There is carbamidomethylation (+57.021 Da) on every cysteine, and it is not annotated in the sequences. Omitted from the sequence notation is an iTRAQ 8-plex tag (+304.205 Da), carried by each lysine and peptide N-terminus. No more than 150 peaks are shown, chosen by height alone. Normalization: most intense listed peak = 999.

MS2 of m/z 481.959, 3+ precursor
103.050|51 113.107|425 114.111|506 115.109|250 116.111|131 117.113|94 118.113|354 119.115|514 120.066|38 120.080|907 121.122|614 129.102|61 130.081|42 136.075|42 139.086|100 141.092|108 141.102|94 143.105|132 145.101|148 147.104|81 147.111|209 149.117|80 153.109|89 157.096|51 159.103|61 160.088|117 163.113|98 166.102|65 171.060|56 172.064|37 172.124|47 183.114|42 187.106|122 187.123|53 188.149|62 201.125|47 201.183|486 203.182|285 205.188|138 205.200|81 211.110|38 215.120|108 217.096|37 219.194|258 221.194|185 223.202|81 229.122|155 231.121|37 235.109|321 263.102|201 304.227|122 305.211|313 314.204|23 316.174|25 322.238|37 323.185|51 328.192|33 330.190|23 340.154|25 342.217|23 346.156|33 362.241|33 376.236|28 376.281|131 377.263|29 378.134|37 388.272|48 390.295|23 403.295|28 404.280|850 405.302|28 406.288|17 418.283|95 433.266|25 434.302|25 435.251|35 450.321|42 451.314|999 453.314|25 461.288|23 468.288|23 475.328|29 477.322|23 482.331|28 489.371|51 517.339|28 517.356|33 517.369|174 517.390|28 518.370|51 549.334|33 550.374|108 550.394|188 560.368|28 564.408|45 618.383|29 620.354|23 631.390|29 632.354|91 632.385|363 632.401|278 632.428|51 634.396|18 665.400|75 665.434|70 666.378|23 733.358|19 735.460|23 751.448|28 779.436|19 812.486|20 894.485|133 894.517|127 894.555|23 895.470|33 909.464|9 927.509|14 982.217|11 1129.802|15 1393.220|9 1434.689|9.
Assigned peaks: 113.107: reporter ion, 114.111: reporter ion, 115.109: reporter ion, 116.111: reporter ion, 117.113: reporter ion, 118.113: reporter ion, 119.115: reporter ion, 121.122: reporter ion, 305.211: intact tag, 376.281: a1, 404.280: b1, 451.314: y1, 489.371: a2, 517.369: b2, 518.370: b2 M+1, 550.394: y2, 632.385: b3, 665.400: y3, 812.486: y4, 894.485: b5, 927.509: y5
Sequence: VLDFDVK
Confidence in the match: 0.99
Modifications: only the fixed ones
Share of listed intensity explained: 45%
Observed mass: 1442.855 Da
Stretches of unproven order: none

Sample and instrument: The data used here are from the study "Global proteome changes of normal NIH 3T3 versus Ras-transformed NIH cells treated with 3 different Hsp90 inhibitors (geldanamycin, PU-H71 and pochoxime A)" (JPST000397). The sample was obtained from Mus musculus. Experimental condition: material: cultured fibroblast cells; time: 24 h treatment; medium: DMEM with 10% fetal bovine serum; mixed in run: normal NIH-3T3 and Ras-transformed NIH-3T3 cells treated with vehicle (DMSO), geldanamycin, PU-H71 or pochoxime A. Digest: trypsin. Data were collected on TripleTOF 5600.